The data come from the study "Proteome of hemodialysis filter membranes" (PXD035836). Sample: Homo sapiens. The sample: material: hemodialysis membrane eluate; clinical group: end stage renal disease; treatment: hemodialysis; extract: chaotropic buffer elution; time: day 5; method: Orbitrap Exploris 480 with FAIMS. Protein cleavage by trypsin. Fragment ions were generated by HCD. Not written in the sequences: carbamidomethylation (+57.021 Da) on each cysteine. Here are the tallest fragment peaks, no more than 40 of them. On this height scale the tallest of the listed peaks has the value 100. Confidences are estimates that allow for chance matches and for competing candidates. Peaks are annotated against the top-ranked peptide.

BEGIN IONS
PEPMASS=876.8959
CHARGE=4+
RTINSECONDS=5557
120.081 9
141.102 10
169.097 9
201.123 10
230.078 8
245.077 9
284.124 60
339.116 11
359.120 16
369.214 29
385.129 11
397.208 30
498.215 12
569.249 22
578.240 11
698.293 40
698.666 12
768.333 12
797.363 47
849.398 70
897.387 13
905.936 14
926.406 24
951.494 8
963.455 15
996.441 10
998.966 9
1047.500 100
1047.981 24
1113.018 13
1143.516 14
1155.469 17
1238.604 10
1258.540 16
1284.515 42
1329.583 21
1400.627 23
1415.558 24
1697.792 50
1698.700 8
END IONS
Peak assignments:
385.129	b3
498.215	b4
569.249	b5
698.293	b6
797.363	b7
926.406	b8
1155.469	b10
578.240	b10++
1284.515	b11
1415.558	b12
897.387	b16-H2O++
284.124	int(PAD)
359.120	int(END)
369.214	int(PSLA)
397.208	int(PADL)
120.081	imm. F
Peptide candidates:
* SHCIAEVENDEMPADLPSLAADFVESK(fo)DVCK, 20%
* SHCIAEVENDEMPADLPSLAADFVES(fo)KDVCK, 5%
* SHCIAEVENDEMPADLPS(fo)LAADFVESKDVCK, 5%
Neutral mass: 3503.554 Da